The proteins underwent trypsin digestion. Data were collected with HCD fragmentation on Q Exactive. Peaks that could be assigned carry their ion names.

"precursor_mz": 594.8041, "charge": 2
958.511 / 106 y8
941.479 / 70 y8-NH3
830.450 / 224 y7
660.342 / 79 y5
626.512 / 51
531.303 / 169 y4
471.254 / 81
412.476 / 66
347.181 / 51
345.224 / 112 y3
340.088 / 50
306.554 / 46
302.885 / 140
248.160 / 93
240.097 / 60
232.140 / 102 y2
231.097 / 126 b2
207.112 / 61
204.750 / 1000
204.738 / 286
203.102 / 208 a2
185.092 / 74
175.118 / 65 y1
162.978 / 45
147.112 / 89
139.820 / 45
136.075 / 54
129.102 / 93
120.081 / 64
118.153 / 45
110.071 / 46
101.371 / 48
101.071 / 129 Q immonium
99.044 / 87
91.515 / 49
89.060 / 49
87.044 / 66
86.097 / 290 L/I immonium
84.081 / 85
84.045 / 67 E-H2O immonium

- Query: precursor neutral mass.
  A neutral mass of 1187.594 Da follows from (m/z − 1.00728) × 2.

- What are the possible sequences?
  TEQGLEWIGR [very strong]

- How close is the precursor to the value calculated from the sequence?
  Error in ppm: +0.1 (calculated m/z 594.8040).

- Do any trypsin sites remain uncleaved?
  The peptide contains none.

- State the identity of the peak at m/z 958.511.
  You are looking at y8 at m/z 958.511, which corresponds to the last 8 residues (QGLEWIGR), charge 1+.

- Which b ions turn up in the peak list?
  b2.